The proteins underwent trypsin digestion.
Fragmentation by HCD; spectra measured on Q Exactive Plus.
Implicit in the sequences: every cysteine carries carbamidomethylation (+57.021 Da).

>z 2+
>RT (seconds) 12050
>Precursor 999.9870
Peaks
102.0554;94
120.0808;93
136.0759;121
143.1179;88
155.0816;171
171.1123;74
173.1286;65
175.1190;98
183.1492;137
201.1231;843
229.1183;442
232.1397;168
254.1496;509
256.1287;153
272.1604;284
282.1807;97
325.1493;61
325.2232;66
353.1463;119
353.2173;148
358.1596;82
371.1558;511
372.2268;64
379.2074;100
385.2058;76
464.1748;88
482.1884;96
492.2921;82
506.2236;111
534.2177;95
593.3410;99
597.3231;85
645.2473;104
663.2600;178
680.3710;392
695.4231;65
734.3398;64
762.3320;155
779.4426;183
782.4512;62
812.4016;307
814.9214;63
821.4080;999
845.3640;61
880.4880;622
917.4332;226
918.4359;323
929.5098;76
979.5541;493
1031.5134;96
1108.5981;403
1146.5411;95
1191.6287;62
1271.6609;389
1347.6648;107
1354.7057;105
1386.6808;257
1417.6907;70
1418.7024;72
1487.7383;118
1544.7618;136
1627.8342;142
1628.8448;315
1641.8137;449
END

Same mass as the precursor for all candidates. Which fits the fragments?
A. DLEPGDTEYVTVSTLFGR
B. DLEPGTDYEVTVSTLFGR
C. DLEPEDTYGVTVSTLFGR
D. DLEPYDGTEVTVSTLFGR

Candidate B, DLEPGTDYEVTVSTLFGR. The b and y ion matches total 16 for A, 18 for B, 14 for C and 15 for D.

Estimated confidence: almost certain, 99%
Assignments:
- 102.0554: E immonium
- 120.0808: F immonium
- 136.0759: Y immonium
- 155.0816: internal PG
- 175.1190: y1
- 201.1231: a2
- 229.1183: b2
- 232.1397: y2
- 256.1287: internal PGT
- 358.1596: b3
- 371.1558: internal PGTD
- 379.2074: y3
- 492.2921: y4
- 534.2177: internal PGTDY
- 593.3410: y5
- 663.2600: internal PGTDYE
- 680.3710: y6
- 779.4426: y7
- 812.4016: y15-18^2
- 821.4080: y15^2
- 880.4880: y8
- 979.5541: y9
- 1108.5981: y10
- 1271.6609: y11
- 1386.6808: y12
- 1487.7383: y13
- 1544.7618: y14
- 1641.8137: y15